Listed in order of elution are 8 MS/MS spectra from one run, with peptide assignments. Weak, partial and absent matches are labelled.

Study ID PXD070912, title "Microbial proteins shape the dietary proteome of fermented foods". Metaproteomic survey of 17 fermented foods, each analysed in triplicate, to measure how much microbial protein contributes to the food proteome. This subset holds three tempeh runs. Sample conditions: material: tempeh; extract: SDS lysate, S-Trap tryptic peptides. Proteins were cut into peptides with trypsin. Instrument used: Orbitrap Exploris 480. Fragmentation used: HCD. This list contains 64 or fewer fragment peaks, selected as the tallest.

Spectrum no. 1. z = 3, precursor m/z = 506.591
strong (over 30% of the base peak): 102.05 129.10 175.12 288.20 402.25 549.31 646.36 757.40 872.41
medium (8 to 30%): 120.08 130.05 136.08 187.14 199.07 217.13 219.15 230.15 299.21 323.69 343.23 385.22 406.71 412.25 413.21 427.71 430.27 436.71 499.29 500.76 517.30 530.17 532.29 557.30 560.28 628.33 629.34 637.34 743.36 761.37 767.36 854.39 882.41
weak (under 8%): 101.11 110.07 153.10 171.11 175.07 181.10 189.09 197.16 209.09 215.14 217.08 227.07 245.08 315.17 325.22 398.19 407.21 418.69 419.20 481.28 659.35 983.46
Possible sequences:
1. KTISSEDE[Dehydrated]PFNLR (0.65)
2. KTISSE[Dehydrated]DEPFNLR (0.10)
3. KTISSED[Dehydrated]EPFNLR (0.05)
4. KTISS[Dehydrated]EDEPFNLR (0.05)
The site of the modification is ambiguous.
What each peak is, assuming the first:
y4: 549.31
y6: 757.40
imm(E): 102.05
y3: 402.25
y5: 646.36
y1: 175.12
y2: 288.20
imm(F): 120.08
y5 2+: 323.69
y7-H2O 2+: 427.71
b3: 343.23
b5: 517.30
b5-H2O: 499.29
b8-H2O: 854.39
b7-H2O: 743.36
y5-NH3: 629.34
b4: 430.27
b4-H2O: 412.25
b7: 761.37
y4-NH3: 532.29
b6-H2O: 628.33
internal-TI-CO: 187.14
internal-DE[Dehydrated]-CO: 199.07
y3-NH3: 385.22
b2: 230.15
internal-SE: 217.08
y5-NH3 2+: 315.17
internal-SS: 175.07
y8-H2O: 983.46
internal-E[Dehydrated]P-CO: 181.10
internal-E[Dehydrated]P: 209.09
b3-H2O: 325.22
internal-TI: 215.14
internal-DE[Dehydrated]: 227.07
internal-ED: 245.08
internal-SE-CO: 189.09
a1: 101.11

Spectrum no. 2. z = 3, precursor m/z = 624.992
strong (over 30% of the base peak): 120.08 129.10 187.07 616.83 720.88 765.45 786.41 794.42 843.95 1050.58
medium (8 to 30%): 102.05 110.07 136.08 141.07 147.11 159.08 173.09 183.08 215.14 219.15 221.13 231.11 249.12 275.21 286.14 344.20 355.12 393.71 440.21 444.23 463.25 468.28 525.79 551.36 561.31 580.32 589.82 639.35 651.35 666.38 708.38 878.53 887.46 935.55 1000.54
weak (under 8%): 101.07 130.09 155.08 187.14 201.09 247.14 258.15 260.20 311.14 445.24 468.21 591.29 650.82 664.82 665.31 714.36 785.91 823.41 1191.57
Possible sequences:
1. GEVFYVPRDENLGHLK (0.90)
Chemical formula: C85H129N23O25 | Intensity explained: 43%
What each peak is:
y13 2+: 794.42
y12 2+: 720.88
b2: 187.07
y14 2+: 843.95
imm(F): 120.08
y1-H2O: 129.10
a2: 159.08
y10 2+: 589.82
y11 2+: 639.35
b3: 286.14
imm(H): 110.07
y1: 147.11
imm(E): 102.05
imm(Y): 136.08
a3: 258.15
y1-NH3: 130.09
y2: 260.20

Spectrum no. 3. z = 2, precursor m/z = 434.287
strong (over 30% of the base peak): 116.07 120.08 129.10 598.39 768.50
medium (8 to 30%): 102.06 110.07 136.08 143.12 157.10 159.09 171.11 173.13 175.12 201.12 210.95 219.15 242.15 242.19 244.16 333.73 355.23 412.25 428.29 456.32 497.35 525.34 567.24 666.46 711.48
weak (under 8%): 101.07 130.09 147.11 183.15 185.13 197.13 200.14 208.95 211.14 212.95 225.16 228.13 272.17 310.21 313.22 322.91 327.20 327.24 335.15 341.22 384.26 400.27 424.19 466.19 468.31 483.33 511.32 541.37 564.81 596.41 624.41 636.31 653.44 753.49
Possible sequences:
1. VGLAVALKP (0.90)
Chemical formula: C41H74N10O10 | Intensity explained: 51%
What each peak is:
a2: 129.10
y1: 116.07
y8: 768.50
y6: 598.39
b2: 157.10
y2: 244.16
internal-GLA: 242.15
a3: 242.19
internal-LAVA: 355.23
internal-GL-CO: 143.12
y7: 711.48
y4: 428.29
internal-GL: 171.11
a4: 313.22
a6: 483.33
b4: 341.22
b6: 511.32
a7: 596.41
internal-LA: 185.13
b7: 624.41

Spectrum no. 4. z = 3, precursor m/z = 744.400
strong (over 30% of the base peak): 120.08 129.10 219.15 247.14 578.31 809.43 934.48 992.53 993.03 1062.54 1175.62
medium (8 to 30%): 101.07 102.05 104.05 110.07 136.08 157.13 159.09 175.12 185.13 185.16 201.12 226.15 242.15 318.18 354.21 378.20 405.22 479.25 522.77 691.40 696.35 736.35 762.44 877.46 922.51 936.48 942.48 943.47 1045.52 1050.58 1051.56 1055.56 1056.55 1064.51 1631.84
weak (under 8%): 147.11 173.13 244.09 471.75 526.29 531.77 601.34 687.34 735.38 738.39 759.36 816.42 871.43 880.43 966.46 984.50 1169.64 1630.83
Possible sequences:
1. FVPKQPN[Deamidated]MILQGDAIVTSSGK (0.60)
2. FVPKQ[Deamidated]PNMILQGDAIVTSSGK (0.15)
3. FVPKQPNMILQGDAIVTSSGK with an M+1 precursor (0.10)
4. none of these (0.15)
What each peak is, assuming the first:
a2: 219.15
imm(F): 120.08
y10: 934.48
y19 2+: 993.03
y1-H2O: 129.10
b2: 247.14
y11: 1062.54
y12: 1175.62
y6: 578.31
b9: 1056.55
imm(Q): 101.07
y5: 479.25
y11-NH3: 1045.52
internal-PKQ: 354.21
y8: 762.44
y9: 877.46
internal-PK: 226.15
y7: 691.40
b8: 943.47
internal-LQ: 242.15
y11-H2O 2+: 522.77
imm(M): 104.05
y4: 378.20
internal-VT: 201.12
internal-AI-CO: 157.13
y16: 1631.84
internal-AI: 185.13
y16 2+: 816.42
b13 2+: 735.38
b10: 1169.64
parent-H2O 3+: 738.39
y19-NH3 2+: 984.50
y17 2+: 880.43
y1: 147.11
y17-H2O 2+: 871.43
y11 2+: 531.77
internal-VT-CO: 173.13
internal-GDA: 244.09

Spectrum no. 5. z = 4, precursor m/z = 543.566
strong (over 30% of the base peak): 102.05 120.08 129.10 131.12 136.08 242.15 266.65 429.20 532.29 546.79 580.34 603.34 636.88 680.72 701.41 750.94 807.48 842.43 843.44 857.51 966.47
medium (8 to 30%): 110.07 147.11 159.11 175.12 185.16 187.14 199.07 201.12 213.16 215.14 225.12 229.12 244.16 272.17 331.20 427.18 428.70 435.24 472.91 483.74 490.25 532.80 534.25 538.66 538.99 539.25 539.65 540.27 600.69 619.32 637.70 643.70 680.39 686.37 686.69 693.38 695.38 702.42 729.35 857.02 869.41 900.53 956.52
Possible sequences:
1. LQESVIVEISKEQIRALSK with an M+1 precursor (0.99)
Chemical formula: C95H168N26O31 | Intensity explained: 34%
What each peak is:
y13 2+: 750.94
y12 2+: 701.41
y14 2+: 807.48
b2: 242.15
y1-H2O: 129.10
y15 2+ M+1: 857.51
y11 2+: 636.88
imm(E): 102.05
y10 2+: 580.34
y14 3+: 538.66
y4-NH3 2+: 201.12
y16 3+: 600.69
b2-NH3: 225.12
y16 2+: 900.53
y17 3+: 643.70
y15 2+: 857.02
y1: 147.11
b5-NH3: 540.27

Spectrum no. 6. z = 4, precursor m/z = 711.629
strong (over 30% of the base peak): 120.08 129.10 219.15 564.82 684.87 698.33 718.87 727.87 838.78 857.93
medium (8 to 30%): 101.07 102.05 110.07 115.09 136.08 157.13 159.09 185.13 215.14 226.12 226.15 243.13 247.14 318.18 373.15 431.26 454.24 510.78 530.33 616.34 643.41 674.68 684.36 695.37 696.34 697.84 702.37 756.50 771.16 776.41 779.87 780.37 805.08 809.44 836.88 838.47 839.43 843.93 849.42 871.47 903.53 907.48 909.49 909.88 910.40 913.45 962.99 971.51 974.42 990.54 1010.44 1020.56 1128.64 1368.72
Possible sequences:
1. TLN[Deamidated]RNGLHLPSYSPYPQM[Oxidation]IIVVQGK with an M+1 precursor (0.90)
Chemical formula: C128H204N34O37S | Intensity explained: 45%
What each peak is:
b12 2+ M+1: 684.87
y10 2+: 564.82
b15 2+: 857.93
b13-H2O 2+: 718.87
y1-H2O: 129.10
b13 2+: 727.87
imm(Y): 136.08
b9: 1020.56
b12 2+: 684.36
y6: 643.41
b18 3+: 696.34
b15-NH3 2+: 849.42
b2: 215.14
imm(Q): 101.07
b14 2+: 776.41
y5: 530.33
y8: 903.53
b8: 907.48
b8 2+: 454.24
y7: 756.50
y4: 431.26
y10: 1128.64
imm(H): 110.07
y22 3+: 838.47
b9 2+: 510.78

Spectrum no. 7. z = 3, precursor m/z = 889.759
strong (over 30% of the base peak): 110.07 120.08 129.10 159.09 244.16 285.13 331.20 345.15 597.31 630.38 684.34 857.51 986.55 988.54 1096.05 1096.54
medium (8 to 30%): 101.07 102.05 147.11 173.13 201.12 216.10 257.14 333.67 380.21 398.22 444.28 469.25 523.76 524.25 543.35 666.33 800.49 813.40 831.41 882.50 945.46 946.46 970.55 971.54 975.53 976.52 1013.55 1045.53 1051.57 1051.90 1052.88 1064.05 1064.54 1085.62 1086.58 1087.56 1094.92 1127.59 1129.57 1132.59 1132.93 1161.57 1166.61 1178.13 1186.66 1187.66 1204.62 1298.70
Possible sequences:
1. SAWMTDEEFAREM[Oxidation]LAGVNPNLIR with an M+1 precursor (0.30)
2. none of these (0.70)
What each peak is:
imm(F): 120.08
imm(W): 159.09
y19 2+: 1096.05
b3: 345.15
y20 2+: 1161.57
y18 2+: 1045.53
y8: 882.50
y20-CH4SO 2+: 1129.57
y19-CH4SO 2+: 1064.05
imm(E): 102.05

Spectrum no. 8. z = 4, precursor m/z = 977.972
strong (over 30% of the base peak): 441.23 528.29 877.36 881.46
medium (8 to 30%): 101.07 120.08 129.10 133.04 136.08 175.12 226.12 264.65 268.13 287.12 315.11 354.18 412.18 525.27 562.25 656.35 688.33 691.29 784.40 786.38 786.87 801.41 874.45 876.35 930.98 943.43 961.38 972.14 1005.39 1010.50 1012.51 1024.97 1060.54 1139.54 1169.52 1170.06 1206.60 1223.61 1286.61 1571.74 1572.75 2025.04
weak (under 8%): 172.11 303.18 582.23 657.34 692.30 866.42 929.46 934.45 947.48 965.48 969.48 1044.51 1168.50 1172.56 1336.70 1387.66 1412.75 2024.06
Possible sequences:
1. GPQEIYIQQGKGIFGMIYPGC[Carbamidomethyl]PSTFEEPQQPQQR (0.99)
Chemical formula: C174H262N46O53S2 | Intensity explained: 73%
What each peak is:
y7: 881.46
y4: 528.29
y7 2+: 441.23
y8: 1010.50
imm(F): 120.08
internal-PGC[Carbamidomethyl]: 315.11
y16 2+: 943.43
y9: 1139.54
internal-PQ: 226.12
internal-PQQ: 354.18
y10: 1286.61
y13 2+ M+1: 786.87
y5: 656.35
y1: 175.12
imm(Y): 136.08
y13 2+: 786.38
b5: 525.27
b18 2+: 1012.51
b17 2+: 930.98
b7: 801.41
y6: 784.40
imm(Q): 101.07
b16 2+: 874.45
internal-PSTFEE: 691.29
b4: 412.18
y13 M+1: 1572.75
imm(C(cam)): 133.04
y13: 1571.74
b6: 688.33
y4 2+: 264.65
internal-PSTFE: 562.25
y17 2+: 1024.97
b8: 929.46
y11: 1387.66
b13: 1412.75
y2: 303.18